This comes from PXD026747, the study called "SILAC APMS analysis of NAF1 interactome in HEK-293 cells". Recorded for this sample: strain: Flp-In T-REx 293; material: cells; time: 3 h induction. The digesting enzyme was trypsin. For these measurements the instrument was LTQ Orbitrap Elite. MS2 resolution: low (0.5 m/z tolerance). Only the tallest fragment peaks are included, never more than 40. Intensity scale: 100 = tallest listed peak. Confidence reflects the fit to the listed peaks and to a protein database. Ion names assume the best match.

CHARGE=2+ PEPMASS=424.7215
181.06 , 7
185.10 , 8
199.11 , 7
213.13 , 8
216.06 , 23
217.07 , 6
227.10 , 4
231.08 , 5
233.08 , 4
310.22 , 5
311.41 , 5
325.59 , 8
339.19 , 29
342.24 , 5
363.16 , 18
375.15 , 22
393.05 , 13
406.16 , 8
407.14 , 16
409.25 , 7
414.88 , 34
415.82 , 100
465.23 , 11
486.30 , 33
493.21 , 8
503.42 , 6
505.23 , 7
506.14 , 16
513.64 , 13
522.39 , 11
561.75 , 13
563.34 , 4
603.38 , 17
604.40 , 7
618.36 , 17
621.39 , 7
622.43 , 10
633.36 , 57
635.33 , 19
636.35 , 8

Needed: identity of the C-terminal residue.
Arginine, written R.

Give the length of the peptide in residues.
7 residues in total.

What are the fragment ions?
y_1: 181.06
y_3: 339.19
y_4: 486.30
y_5: 633.36
b_2: 216.06
b_3: 363.16
b_2-NH3: 199.11
b_4-NH3: 493.21
parent-H2O^2+: 415.82

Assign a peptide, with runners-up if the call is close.
TNFFGTR[+6.0201] 98%

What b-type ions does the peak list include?
b2 and b3.